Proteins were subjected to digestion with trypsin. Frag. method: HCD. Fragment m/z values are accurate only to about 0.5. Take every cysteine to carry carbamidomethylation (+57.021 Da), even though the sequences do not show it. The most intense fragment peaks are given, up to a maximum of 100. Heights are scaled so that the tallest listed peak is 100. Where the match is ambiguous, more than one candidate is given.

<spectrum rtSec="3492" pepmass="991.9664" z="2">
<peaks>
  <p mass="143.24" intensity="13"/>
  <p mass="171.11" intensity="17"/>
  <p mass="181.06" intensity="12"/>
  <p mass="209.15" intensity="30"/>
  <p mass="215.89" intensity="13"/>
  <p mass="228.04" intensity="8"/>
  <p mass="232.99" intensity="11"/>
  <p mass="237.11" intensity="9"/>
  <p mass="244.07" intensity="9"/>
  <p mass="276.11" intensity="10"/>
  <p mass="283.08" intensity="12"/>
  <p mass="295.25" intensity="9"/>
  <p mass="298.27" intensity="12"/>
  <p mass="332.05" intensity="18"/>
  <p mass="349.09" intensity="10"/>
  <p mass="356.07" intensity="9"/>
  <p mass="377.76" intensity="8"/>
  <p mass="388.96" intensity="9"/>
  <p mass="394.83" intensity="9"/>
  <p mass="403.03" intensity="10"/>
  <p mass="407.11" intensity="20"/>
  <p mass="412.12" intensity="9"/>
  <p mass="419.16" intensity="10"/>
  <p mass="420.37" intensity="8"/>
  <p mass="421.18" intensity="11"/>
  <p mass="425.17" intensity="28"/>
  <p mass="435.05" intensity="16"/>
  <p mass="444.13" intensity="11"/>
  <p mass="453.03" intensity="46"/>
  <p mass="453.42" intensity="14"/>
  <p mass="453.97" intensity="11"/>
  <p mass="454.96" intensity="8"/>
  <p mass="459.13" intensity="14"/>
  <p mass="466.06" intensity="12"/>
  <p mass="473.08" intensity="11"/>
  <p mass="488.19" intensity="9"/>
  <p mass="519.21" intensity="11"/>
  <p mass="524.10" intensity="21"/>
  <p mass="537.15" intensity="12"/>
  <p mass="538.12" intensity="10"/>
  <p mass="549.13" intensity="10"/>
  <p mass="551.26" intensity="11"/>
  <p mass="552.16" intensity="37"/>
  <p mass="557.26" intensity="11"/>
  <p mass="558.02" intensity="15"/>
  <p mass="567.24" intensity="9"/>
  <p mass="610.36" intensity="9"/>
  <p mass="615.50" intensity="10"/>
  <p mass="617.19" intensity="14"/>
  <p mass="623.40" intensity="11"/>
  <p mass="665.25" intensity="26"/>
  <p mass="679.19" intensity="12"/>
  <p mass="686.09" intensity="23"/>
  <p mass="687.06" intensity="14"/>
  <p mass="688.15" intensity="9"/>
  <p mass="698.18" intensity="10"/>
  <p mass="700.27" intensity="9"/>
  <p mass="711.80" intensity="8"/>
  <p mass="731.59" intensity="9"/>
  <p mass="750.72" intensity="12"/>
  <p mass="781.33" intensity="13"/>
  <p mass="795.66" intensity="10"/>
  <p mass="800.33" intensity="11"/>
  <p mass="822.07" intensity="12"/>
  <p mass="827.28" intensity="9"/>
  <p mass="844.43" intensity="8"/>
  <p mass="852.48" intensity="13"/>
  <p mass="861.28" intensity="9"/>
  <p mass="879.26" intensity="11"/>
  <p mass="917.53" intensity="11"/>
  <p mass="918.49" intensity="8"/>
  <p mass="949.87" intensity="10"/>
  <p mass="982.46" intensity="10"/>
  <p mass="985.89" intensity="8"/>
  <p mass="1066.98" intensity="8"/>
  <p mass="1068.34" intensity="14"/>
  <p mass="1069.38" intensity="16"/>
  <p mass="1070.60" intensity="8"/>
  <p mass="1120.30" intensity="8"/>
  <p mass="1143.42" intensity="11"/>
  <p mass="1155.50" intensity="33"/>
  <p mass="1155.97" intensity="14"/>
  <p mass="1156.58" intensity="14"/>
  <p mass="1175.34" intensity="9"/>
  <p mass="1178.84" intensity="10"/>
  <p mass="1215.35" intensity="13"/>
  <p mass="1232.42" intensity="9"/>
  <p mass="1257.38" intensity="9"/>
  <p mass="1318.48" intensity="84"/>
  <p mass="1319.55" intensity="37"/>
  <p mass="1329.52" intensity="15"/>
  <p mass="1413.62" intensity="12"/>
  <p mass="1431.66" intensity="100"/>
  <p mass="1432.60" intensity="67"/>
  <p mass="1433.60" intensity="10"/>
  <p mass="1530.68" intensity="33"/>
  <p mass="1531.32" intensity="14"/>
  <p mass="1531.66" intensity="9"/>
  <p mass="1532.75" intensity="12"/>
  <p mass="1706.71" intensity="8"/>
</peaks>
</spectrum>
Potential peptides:
  EDAHVLYSSEAFPTNFR	very high, 99%
Formula: C89H127N23O29
Mass error: +0.6 ppm
Share of listed intensity explained: 42%
Cleavages seen: 8 of 16
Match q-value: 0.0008
Neutral mass: 1981.918 Da
Order not shown by the fragments: E1-H4, S9-E10, F12-P13, T14-R17
Ions assigned:
m/z 537.15: y4
m/z 781.33: y6
m/z 852.48: y7
m/z 1068.34: y9
m/z 1155.50: y10
m/z 1318.48: y11
m/z 1431.66: y12
m/z 1530.68: y13
m/z 453.03: b4
m/z 552.16: b5
m/z 665.25: b6
m/z 419.16: y3-NH3
m/z 519.21: y4-H2O
m/z 617.19: y5-NH3
m/z 1413.62: y12-H2O
m/z 435.05: b4-H2O
m/z 425.17: a4
m/z 524.10: a5
m/z 800.33: a7
m/z 1319.55: y11 13C
m/z 1432.60: y12 13C